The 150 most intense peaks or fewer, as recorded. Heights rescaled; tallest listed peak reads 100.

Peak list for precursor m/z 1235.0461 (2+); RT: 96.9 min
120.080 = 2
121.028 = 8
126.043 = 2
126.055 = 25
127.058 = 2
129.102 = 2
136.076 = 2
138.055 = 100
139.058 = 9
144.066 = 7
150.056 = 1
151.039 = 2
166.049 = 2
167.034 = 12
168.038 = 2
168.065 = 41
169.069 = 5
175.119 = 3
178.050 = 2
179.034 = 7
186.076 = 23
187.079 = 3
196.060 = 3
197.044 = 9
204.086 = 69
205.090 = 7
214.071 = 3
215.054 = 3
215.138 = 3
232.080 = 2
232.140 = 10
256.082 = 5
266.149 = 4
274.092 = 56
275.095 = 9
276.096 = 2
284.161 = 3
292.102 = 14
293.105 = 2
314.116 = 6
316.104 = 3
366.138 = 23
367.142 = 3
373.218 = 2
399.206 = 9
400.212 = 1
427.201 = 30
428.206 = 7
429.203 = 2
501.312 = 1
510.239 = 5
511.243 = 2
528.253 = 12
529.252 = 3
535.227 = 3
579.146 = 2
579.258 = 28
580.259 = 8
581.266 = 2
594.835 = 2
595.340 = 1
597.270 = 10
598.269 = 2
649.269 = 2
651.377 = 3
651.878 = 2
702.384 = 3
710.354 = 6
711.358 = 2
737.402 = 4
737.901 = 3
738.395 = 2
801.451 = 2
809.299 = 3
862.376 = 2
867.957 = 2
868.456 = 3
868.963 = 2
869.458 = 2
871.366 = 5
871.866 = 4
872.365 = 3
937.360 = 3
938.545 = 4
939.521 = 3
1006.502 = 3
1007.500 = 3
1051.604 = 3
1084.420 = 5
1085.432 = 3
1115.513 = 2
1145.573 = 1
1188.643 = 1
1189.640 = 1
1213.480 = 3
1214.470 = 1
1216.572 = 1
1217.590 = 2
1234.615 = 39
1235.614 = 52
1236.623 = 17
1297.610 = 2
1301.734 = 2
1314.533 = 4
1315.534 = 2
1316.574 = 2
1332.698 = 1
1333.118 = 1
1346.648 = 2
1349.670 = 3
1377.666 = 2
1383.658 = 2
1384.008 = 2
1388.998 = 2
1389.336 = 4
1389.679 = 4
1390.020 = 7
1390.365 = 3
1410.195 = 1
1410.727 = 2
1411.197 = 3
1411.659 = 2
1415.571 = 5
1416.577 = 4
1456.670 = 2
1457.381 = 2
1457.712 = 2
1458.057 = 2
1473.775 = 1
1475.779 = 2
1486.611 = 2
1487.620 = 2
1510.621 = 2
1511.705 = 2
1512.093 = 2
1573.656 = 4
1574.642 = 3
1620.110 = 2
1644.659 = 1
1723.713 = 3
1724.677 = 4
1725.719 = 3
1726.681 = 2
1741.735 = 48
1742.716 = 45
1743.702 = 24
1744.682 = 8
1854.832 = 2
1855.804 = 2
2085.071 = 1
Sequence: C(+39.99)AVITSIPASATTEFQC(+57.02)NGMDGR
Chance of being right: 75%
Precursor neutral mass: 2468.078 Da
Fragment ions:
y16: 1741.735
b4: 427.201
b5: 528.253
b6-H2O: 597.270
y2: 232.140
a4: 399.206
b4 M+1: 428.206
b3: 314.116
b7-H2O: 710.354
b5-H2O: 510.239
y16^2: 871.366
y12: 1415.571
y9: 1084.420
y16^2 M+1: 871.866
y11: 1314.533
y16-NH3: 1724.677
y12 M+1: 1416.577
y14: 1573.656
y9 M+1: 1085.432
y8: 937.360
y1: 175.119
y16^2 M+2: 872.365
y16-H2O: 1723.713
b5 M+1: 529.252
y7: 809.299
y5: 535.227
y10: 1213.480
y13: 1486.611
b7-H2O M+1: 711.358
b5-H2O M+1: 511.243
y16-H2O^2: 862.376
y6: 649.269
y11 M+1: 1315.534
imm. F: 120.080
b6-H2O M+1: 598.269
y13 M+1: 1487.620
y17: 1854.832
a4 M+1: 400.212
y15: 1644.659

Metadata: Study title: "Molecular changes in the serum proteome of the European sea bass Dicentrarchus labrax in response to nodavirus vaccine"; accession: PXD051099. Sampled organism(s): Dicentrarchus labrax. Sample conditions: material: blood serum. Enzyme used for proteolysis: trypsin. The spectra were recorded on Orbitrap Exploris 480.